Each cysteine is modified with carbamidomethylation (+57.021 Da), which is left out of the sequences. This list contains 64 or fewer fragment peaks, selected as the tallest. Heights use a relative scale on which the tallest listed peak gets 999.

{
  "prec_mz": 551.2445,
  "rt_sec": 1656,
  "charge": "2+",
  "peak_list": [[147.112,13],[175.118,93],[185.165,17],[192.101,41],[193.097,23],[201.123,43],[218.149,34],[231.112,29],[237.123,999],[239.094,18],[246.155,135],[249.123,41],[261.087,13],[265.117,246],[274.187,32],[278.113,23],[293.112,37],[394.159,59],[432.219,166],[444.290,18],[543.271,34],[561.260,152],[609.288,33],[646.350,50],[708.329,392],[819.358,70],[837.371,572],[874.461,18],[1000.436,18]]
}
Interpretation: TYQ[Deamidated]FEGEAR, confident, 99%
Mods: deamidation on Q3
Calculated monoisotopic mass: 1100.4775 Da
Precursor error: -2.7 ppm
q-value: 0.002
Neutral mass: 1100.474 Da
Explained peaks: 175.118 y1 | 237.123 a2 | 246.155 y2 | 265.117 b2 | 293.112 internal YQ[Deamidated] | 394.159 b3 | 432.219 y4 | 561.260 y5 | 708.329 y6 | 819.358 y7-H2O | 837.371 y7 | 1000.436 y8

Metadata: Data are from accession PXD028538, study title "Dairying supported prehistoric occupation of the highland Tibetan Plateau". Sample details: extract: SP3 protein extraction, tryptic peptides. The digesting enzyme was trypsin. Instrument | Q Exactive.